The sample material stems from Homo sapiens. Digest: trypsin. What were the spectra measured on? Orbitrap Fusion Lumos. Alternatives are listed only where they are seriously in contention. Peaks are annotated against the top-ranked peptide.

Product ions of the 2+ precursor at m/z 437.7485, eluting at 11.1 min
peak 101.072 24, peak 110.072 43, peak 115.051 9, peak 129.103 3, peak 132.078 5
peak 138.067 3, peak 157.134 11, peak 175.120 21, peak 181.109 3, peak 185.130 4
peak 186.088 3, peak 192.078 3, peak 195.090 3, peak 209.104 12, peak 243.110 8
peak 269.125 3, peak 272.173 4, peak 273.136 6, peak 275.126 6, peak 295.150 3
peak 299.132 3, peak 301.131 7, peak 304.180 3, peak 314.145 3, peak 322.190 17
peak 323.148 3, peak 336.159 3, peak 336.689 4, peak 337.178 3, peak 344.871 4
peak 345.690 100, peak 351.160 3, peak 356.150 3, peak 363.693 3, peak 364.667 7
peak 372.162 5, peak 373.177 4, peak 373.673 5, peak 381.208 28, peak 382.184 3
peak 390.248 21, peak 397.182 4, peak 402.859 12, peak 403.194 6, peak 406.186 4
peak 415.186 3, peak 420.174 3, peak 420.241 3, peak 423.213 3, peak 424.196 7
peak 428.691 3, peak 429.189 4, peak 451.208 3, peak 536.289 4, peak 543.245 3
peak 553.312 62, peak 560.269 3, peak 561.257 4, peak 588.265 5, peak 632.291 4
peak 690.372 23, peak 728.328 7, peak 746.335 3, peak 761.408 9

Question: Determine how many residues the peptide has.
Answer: It has 7 residues.

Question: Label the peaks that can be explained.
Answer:
  110.07 H immonium
  157.13 a2
  175.12 y1
  181.11 internal-AH-CO
  185.13 b2
  209.10 internal-AH
  273.14 internal-HY-CO
  301.13 internal-HY
  304.18 b3-H2O
  322.19 b3
  337.18 y5-NH3++
  345.69 y5++
  381.21 y6++
  390.25 y3
  536.29 y4-NH3
  553.31 y4
  690.37 y5
  761.41 y6

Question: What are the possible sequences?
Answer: {"LAHYSKR": 0.98}

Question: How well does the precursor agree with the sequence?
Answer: Theory gives m/z 437.7483; the error is then +0.4 ppm.

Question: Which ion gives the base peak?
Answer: What appears at m/z 345.690 is y5++, namely the last 5 residues (HYSKR), charge 2+.

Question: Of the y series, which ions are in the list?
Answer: y1, y3, y4, y5 and y6.